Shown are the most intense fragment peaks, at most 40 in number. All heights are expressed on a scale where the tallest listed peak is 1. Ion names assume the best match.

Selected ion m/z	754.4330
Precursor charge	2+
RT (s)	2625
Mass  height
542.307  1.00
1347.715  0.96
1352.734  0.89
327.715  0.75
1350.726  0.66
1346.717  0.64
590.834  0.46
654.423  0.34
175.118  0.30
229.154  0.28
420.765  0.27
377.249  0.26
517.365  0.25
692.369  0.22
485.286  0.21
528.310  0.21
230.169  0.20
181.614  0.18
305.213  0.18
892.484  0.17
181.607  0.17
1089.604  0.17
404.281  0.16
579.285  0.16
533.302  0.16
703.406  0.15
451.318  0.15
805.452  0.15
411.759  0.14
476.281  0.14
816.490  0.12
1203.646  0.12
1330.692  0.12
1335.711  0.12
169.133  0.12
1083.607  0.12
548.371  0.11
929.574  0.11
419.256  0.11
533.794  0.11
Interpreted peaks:
175.118	y(1)
703.406	y(6)
816.490	y(7)
929.574	y(8)
1089.604	y(9)
419.256	b(1)
579.285	b(2)
692.369	b(3)
805.452	b(4)
892.484	b(5)
485.286	y(4)-H2O
305.213	tag ion
First choice: (tmtpro)-NC(cam)IISLVTQR [very strong]
Modifications: a TMTpro tag on the N-terminus and carbamidomethylation on C2
Monoisotopic mass: 1506.8513 Da
Precursor mass error: +0.1 ppm
Intensity explained: 18%
Cleavages seen: 6 of 9
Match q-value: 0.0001
Protein: Exosome complex component RRP4 (EXOSC2, Q13868)
Organism: Homo sapiens
Order not fixed by the main ion series: L6-Q9

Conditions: This sample is of Homo sapiens origin. The sample: material: Merkel cell carcinoma cells. The protein sample was treated with trypsin for digestion. MS instrument: Orbitrap Eclipse | fragmentation: HCD.